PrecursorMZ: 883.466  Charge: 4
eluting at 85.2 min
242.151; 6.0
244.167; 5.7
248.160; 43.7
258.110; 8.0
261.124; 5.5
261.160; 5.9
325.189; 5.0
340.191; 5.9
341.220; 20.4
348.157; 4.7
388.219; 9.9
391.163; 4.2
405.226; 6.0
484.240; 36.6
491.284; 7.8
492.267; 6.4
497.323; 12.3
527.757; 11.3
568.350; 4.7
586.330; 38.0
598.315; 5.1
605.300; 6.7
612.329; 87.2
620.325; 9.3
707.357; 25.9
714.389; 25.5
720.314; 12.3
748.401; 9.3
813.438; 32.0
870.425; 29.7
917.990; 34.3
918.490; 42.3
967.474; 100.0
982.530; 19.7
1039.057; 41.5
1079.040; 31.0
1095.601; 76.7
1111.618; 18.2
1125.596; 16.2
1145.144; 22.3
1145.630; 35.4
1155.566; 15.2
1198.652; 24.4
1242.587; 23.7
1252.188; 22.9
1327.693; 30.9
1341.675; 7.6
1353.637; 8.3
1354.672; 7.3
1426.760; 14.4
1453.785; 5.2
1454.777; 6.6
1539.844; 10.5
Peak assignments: [(248.160, "y2"), (491.284, "y4"), (620.325, "y5"), (707.357, "y6"), (870.425, "y7"), (967.474, "y8"), (484.240, "y8++"), (527.757, "y9++"), (1155.566, "y10"), (1242.587, "y11"), (1252.188, "y22++"), (1353.637, "b13"), (1039.057, "b19++"), (1095.601, "b20++"), (1145.144, "b21++"), (391.163, "b4-H2O"), (261.124, "int. PY"), (348.157, "int. SPY"), (405.226, "int. PHGI")]
Best match: GTSYQSPHGIPIDLLDRLLIVSTSPYSEKDTK (confidence 90%)
Monoisotopic mass: 3529.8304 Da
From protein: RuvB-like 2 (Ruvbl2, Q9WTM5)
Residues: 337-368
Taxon: Mus musculus
Observed mass: 3529.835 Da

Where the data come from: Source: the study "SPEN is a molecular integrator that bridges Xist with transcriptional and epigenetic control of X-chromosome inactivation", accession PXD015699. Sample organism: Mus musculus. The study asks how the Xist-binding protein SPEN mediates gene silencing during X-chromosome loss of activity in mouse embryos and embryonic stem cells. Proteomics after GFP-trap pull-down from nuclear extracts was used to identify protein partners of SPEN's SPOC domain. Conditions of this sample: material: nuclear extract; extract: GFP-trap immunoprecipitate. Proteins were proteolysed with trypsin. Fragmentation was carried out by HCD, with Q Exactive HF-X as the instrument.